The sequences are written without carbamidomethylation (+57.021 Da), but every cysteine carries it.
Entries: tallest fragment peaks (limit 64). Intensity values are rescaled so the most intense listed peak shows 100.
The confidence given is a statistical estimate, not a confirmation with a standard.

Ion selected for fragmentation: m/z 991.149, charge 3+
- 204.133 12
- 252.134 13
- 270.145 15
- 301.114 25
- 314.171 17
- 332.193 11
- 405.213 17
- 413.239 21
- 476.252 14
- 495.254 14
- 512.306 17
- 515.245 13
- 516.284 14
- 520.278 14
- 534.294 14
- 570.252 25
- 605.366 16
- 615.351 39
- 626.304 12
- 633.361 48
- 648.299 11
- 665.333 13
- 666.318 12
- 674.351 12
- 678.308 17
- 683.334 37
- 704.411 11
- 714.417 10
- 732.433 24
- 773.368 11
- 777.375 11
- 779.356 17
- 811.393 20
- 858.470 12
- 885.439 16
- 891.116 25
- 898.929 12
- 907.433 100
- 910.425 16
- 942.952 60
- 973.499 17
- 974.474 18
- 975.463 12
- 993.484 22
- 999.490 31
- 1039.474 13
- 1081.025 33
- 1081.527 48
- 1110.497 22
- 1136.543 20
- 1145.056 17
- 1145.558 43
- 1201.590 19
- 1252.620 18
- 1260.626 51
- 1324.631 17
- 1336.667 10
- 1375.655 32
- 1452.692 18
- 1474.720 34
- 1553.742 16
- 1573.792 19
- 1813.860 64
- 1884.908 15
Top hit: ANDPATLQYLAPYTGATLAEHFMYQGK [confident, 99%]
PTMs: none
Elemental formula: C135H199N33O41S
Theoretical neutral mass: 2970.4222 Da
Share of listed intensity explained: 64%
Backbone bonds with an ion: 18 of 26
Observed mass: 2970.425 Da
Labelled peaks: 204.133 y2; 252.134 internal PAT-H2O; 270.145 internal PAT; 301.114 b3; 314.171 internal LAE; 332.193 y3; 405.213 internal LQY; 476.252 internal QYLA; 495.254 y4; 570.252 b6; 626.304 y5; 665.333 b7-H2O; 666.318 b7-NH3; 674.351 internal PATLQY; 683.334 b7; 773.368 y6; 777.375 y14²⁺; 811.393 b8; 891.116 y24³⁺; 898.929 y16-NH3²⁺; 907.433 y16²⁺; 910.425 y7; 942.952 y17²⁺; 999.490 y18²⁺; 1039.474 y8; 1081.025 y19²⁺; 1081.527 y19²⁺ M+1; 1110.497 y9; 1136.543 y20-NH3²⁺; 1145.056 y20²⁺; 1145.558 y20²⁺ M+1; 1201.590 y21²⁺; 1324.631 y11; 1375.655 b25-H2O²⁺; 1452.692 y13; 1553.742 y14; 1813.860 y16; 1884.908 y17

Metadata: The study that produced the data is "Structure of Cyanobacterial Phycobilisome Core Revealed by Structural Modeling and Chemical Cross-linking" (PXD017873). organism=Synechocystis sp. PCC 6803 substr. GT-S. Recorded for this sample: treatment: BS3 chemical cross-linking. The proteins had been digested by trypsin. Acquisition instrument: Q Exactive HF.